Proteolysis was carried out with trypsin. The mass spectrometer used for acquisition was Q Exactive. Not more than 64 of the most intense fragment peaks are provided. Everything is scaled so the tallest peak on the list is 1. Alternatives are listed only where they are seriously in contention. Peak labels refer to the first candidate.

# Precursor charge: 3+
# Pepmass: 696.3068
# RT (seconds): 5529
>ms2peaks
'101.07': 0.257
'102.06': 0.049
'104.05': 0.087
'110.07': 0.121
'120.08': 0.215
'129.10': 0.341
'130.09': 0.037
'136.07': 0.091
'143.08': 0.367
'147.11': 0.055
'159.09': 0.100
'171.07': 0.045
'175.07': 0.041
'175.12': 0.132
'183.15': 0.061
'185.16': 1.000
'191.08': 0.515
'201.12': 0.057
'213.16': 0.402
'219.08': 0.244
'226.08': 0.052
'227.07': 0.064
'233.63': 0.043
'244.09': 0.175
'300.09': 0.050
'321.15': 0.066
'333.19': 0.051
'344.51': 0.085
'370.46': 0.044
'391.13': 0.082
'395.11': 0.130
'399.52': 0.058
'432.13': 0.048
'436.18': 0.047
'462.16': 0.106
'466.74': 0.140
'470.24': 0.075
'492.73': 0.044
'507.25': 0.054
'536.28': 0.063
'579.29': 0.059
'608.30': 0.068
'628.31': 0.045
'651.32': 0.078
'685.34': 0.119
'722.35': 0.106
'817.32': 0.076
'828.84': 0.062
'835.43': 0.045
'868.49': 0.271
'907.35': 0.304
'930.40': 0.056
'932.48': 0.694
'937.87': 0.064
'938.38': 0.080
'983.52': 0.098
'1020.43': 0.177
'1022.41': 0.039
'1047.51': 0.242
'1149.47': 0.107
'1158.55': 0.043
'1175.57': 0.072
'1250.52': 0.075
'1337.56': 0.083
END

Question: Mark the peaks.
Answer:
185.16: a2
213.16: b2
907.35: y8
120.08: imm F
1020.43: y9
175.12: y1
110.07: imm H
685.34: y7
1149.47: y10
104.05: imm M
1337.56: y12
391.13: internal SMGD
938.38: y17(2+) 13C
470.24: y4
1250.52: y11
937.87: y17(2+)
828.84: y15(2+)
333.19: y3
102.06: imm E
628.31: y6

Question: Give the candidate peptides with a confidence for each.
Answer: VLSMGDFSTELC(cys)GGTHASR
Confidence: high, 90%
Close rivals: none found

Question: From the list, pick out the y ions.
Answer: y1, y3, y4, y6, y7, y8, y9, y10, y11, y12, y15 and y17.